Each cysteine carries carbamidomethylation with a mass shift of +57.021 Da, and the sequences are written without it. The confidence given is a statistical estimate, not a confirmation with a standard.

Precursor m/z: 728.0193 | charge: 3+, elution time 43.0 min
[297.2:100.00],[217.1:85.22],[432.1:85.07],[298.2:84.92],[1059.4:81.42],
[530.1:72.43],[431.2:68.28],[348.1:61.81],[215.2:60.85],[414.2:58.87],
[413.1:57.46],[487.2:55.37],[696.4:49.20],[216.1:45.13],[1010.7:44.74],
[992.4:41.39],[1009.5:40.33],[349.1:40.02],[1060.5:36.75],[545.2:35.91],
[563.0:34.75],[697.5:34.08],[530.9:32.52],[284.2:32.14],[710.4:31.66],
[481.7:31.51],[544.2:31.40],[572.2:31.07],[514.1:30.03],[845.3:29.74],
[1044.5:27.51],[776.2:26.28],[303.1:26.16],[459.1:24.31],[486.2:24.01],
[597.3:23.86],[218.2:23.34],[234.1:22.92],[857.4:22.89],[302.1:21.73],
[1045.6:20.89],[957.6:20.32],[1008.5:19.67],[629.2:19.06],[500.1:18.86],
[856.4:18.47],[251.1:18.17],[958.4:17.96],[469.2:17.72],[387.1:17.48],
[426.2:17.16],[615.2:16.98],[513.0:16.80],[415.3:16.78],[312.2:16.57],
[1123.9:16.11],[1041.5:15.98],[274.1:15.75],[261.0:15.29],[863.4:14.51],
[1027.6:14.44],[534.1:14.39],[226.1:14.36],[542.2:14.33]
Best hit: SYAHLGFSFIPGGNHSEFSK 0.99
Mods: none; Monoisotopic mass: 2181.0280 Da; Mass error: +3.7 ppm; Explained intensity: 24%; Bond coverage: 10 of 19; Species: Bacillus subtilis; Precursor neutral mass: 2181.036 Da; Stretches of unproven order: S1-Y2, A3-H4, P11-H15, S16-F18, S19-K20
Labelled peaks:
ion	m/z
y2	234.1
b2	251.1
b8++	432.1
b4	459.1
y10++	530.1
b5	572.2
y5	597.3
b6	629.2
b7	776.2
b8	863.4
y18-H2O++	957.6
b9	1010.7
y10	1059.4
y10 isotope	1060.5

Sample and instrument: The sample analysed here came from Bacillus subtilis subsp. subtilis NCIB 3610 = ATCC 6051 = DSM 10. Protein digestion was performed with trypsin. The spectra were recorded with HCD fragmentation. Fragment tolerance: 0.5 m/z.